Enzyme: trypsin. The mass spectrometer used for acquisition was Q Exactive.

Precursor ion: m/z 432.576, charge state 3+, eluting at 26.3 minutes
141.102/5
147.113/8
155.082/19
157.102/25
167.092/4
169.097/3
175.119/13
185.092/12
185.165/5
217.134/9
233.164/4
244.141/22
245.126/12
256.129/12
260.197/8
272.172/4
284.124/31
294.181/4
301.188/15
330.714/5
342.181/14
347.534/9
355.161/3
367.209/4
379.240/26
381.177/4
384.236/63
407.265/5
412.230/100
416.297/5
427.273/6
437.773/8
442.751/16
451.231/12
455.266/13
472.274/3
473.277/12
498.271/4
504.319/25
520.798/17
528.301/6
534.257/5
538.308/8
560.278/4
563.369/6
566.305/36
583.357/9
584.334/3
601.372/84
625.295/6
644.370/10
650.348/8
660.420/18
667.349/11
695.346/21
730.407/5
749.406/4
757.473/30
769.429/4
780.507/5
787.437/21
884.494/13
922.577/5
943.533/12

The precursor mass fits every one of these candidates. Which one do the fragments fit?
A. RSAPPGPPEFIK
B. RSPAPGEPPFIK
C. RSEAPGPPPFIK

Choice B (RSPAPGEPPFIK). Number of matched b and y ions: 10 for A, 14 for B and 8 for C.

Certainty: secure, 99%
Ion assignments:
147.113	y1
260.197	y2
407.265	y3
504.319	y4
601.372	y5
301.188	y5++
730.407	y6
787.437	y7
884.494	y8
442.751	y8++
244.141	b2
412.230	b4
566.305	b6
695.346	b7
769.429	y7-H2O
384.236	a4
538.308	a6
667.349	a7
141.102	int. PA-CO
155.082	int. PG
169.097	int. PA
185.092	int. SP
256.129	int. SPA
284.124	int. PGE
342.181	int. PPF
355.161	int. APGE
381.177	int. PGEP
455.266	int. PPFI
625.295	int. PGEPPF